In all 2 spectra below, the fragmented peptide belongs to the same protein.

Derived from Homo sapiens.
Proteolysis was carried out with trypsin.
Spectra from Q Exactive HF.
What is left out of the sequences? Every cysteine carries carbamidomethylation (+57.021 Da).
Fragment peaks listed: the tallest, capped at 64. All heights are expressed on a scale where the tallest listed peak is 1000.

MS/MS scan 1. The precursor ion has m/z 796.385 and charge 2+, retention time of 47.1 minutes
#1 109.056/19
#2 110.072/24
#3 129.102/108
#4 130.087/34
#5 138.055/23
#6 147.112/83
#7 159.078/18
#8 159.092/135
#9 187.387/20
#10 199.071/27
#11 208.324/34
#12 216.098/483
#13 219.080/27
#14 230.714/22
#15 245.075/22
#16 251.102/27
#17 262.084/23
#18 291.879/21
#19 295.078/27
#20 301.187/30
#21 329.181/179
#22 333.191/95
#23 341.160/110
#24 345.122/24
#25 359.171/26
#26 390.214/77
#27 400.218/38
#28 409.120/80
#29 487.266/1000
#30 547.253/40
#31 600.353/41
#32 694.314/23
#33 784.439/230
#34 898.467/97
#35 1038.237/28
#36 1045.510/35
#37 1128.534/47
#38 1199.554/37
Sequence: TNLAM[+15.9949]M[+15.9949]NPSLPGWK - 99%
Peaks accounted for: 147.112 y1, 333.191 y2, 390.214 y3, 487.266 y4, 600.353 y5, 784.439 y7, 1045.510 y9, 216.098 b2, 329.181 b3, 400.218 b4, 547.253 b5, 129.102 y1-H2O, 130.087 y1-NH3, 199.071 b2-NH3, 301.187 a3, 219.080 int AM[+15.9949], 262.084 int M[+15.9949]N, 295.078 int M[+15.9949]M[+15.9949], 341.160 int PGW, 409.120 int M[+15.9949]M[+15.9949]N, 159.092 imm. W

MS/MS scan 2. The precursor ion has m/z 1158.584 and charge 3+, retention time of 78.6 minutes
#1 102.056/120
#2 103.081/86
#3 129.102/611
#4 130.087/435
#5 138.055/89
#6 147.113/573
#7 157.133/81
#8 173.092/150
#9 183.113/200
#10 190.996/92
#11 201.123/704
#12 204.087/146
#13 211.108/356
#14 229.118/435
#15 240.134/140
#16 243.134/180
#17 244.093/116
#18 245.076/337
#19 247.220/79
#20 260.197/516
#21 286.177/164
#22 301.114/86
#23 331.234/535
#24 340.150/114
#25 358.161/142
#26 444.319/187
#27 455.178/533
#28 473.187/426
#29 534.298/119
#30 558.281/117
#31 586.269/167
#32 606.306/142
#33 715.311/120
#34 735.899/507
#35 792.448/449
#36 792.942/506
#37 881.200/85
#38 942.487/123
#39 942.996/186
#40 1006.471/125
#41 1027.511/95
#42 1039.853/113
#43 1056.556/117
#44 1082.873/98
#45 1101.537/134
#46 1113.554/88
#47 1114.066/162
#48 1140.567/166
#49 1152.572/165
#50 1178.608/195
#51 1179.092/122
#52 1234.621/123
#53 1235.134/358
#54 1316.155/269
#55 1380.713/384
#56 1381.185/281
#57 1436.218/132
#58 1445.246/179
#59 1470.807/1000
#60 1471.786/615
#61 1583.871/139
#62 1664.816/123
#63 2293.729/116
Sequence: EVEDIEKYLEDQVNADLPCEIEREILALK - 99%
Peaks accounted for: 147.113 y1, 260.197 y2, 331.234 y3, 444.319 y4, 1470.807 y12, 735.899 y12++, 1583.871 y13, 792.448 y13++, 942.487 y16++, 1113.554 y19++, 1234.621 y21++, 1316.155 y22++, 229.118 b2, 358.161 b3, 473.187 b4, 586.269 b5, 715.311 b6, 1006.471 b8, 129.102 y1-H2O, 130.087 y1-NH3, 1436.218 y24-NH3++, 211.108 b2-H2O, 340.150 b3-H2O, 455.178 b4-H2O, 1101.537 b9-H2O, 102.056 a1, 201.123 a2, 1152.572 precursor-H2O+++, 243.134 int IE, 244.093 int DQ, 245.076 int ED, 301.114 int NAD, 942.996 y16++ M+1, 1114.066 y19++ M+1

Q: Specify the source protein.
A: Phosphoenolpyruvate carboxykinase, cytosolic [GTP] (PCK1, P35558).

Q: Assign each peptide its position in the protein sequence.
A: TNLAMMNPSLPGWK (291-304), EVEDIEKYLEDQVNADLPCEIEREILALK (588-616).

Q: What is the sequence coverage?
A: 43 of 622 amino acid residues (7%).